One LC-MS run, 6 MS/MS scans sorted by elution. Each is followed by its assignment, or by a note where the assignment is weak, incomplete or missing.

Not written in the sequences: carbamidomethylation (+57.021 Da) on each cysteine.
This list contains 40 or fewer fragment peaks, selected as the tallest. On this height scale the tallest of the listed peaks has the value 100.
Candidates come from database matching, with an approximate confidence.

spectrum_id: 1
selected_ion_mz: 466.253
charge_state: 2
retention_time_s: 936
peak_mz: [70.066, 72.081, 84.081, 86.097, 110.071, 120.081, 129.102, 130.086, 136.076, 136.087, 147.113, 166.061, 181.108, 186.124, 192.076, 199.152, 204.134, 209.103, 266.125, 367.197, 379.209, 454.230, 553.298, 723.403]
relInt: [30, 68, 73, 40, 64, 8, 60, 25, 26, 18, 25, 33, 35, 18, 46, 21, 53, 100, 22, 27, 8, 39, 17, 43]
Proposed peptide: AHGIVSYGK
How sure: firm, 99%
Close rivals: -
PTMs: none
Protein: Cathepsin G (CTSG, P08311)
Specificity: one end was not made by the enzyme
Explained peaks:
72.081	imm. V
84.081	imm. K-NH3
86.097	imm. L/I
110.071	imm. H
129.102	y1-H2O+
130.086	y1-NH3+
136.076	imm. Y
147.113	y1+
181.108	a2+
186.124	y2-H2O+
204.134	y2+
209.103	b2+
266.125	b3+
367.197	y3+
379.209	b4+
454.230	y4+
553.298	y5+
723.403	y7+

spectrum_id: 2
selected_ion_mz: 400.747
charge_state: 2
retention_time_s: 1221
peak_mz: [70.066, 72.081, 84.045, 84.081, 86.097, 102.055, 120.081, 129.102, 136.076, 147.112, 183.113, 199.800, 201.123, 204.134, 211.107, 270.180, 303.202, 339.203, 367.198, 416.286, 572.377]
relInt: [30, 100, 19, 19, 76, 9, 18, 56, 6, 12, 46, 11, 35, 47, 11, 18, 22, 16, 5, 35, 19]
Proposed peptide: EVGVLVGK
How sure: firm, 99%
Close rivals: -
PTMs: none
Protein: Profilin-1 (PFN1, P07737)
Specificity: one end was not made by the enzyme
Explained peaks:
72.081	imm. V
84.045	imm. E-H2O
84.081	imm. K-NH3
86.097	imm. L/I
102.055	a1+
129.102	y1-H2O+
147.112	y1+
201.123	a2+
204.134	y2+
211.107	b2-H2O+
270.180	internal GVL
303.202	y3+
367.198	b4-H2O+
416.286	y4+
572.377	y6+

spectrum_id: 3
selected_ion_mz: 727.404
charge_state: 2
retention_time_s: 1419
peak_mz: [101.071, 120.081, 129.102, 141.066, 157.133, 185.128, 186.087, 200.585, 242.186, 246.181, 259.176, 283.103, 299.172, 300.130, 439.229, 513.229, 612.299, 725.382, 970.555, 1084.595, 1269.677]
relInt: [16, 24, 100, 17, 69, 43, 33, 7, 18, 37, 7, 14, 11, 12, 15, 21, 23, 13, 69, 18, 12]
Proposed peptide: ALGQNPTNAEVLKV
How sure: good, 90%
Close rivals: -
PTMs: none
Specificity: one end was not made by the enzyme
Explained peaks:
101.071	imm. Q
157.133	a2+
185.128	b2+
186.087	internal GQ
242.186	internal LK
246.181	y2+
299.172	internal LGQ
300.130	internal GQN
513.229	internal PTNAE
612.299	internal PTNAEV
970.555	y9+
1084.595	y10+
1269.677	y12+

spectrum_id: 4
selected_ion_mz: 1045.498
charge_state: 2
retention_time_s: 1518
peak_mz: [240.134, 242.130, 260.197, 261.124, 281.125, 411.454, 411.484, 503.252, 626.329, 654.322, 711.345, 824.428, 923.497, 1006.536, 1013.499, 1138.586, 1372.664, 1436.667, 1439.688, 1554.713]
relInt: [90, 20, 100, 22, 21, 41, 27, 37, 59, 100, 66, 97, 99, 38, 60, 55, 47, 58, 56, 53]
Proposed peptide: YPIEHGIITNWDDM[Oxidation]EKI
How sure: good, 90%
Close rivals: -
PTMs: oxidation on M14
Specificity: one end was not made by the enzyme
Explained peaks:
260.197	y2+
261.124	b2+
503.252	b4+
654.322	b11-NH3++
711.345	b12-H2O++
923.497	b8+
1006.536	b9-H2O+
1013.499	p-CH4SO++
1138.586	b10+
1439.688	b12+
1554.713	b13+

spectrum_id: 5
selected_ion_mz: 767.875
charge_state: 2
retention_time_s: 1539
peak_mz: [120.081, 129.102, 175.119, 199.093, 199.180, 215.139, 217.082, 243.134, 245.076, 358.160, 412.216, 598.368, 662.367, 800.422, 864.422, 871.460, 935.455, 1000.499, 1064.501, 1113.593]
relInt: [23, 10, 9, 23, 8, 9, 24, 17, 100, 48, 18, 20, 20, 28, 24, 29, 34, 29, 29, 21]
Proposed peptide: DEILEASDGIM[Oxidation]VAR
How sure: firm, 99%
Close rivals: -
PTMs: oxidation on M11
Protein: Pyruvate kinase PKM (PKM, P14618)
Specificity: one end was not made by the enzyme
Explained peaks:
175.119	y1+
215.139	internal EI-CO
217.082	a2+
243.134	internal EI
245.076	b2+
358.160	b3+
598.368	y6-CH4SO+
662.367	y6+
800.422	y8-CH4SO+
864.422	y8+
871.460	y9-CH4SO+
935.455	y9+
1000.499	y10-CH4SO+
1064.501	y10+
1113.593	y11-CH4SO+

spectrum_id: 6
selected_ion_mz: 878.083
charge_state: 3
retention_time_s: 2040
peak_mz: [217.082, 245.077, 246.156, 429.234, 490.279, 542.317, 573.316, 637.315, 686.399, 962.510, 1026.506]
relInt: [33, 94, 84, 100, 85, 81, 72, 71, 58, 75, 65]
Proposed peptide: EDLDTNADKQLSFEEFIM[Oxidation]LMAR
How sure: tentative, 55%
Close rivals: -
Explained peaks:
217.082	a2+
245.077	b2+
246.156	y2+
490.279	y4+
573.316	y5-CH4SO+
637.315	y5+
686.399	y6-CH4SO+
962.510	y8-CH4SO+
1026.506	y8+

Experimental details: The sample under study is from Homo sapiens. Conditions of this sample: material: neutrophil extracellular trap proteins (nuclease-released); treatment: PMA (phorbol 12-myristate 13-acetate); dose: 50 nM; time: 4 h stimulation; medium: RPMI 1640 with 2% human AB serum. Digestion protease: trypsin. Measurements were performed with Q Exactive as the instrument.